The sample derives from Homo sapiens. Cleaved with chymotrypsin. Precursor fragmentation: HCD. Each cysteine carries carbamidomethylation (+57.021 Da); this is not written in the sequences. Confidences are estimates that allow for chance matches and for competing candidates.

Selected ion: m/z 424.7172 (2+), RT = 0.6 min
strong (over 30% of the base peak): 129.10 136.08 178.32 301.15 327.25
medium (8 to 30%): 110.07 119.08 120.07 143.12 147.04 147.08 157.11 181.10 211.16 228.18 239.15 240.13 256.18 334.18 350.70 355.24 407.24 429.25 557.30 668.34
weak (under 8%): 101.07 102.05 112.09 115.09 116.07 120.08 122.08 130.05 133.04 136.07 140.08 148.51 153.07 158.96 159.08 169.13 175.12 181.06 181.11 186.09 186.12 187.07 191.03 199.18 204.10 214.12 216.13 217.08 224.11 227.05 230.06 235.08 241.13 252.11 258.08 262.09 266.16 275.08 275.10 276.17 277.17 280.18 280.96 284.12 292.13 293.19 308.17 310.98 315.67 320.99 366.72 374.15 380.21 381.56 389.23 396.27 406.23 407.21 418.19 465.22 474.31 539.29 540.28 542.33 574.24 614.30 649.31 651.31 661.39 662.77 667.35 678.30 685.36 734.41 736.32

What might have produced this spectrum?
YQQKPGQ (0.99)

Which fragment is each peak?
{"Q immonium": 101.07, "y1-17": 130.05, "Y immonium": 136.08, "y1": 147.08, "y2-18": 186.09, "y2-17": 187.07, "y2": 204.10, "b2-17": 275.10, "y3-17": 284.12, "b2": 292.13, "y3": 301.15, "y4": 429.25, "y5-17": 540.28, "y5": 557.30, "y6-17": 668.34, "y6": 685.36}

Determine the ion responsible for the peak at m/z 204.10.
Peak m/z 204.10 -> y2: the last 2 residues (GQ), charge 1+.

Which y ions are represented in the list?
y1, y2, y3, y4, y5 and y6.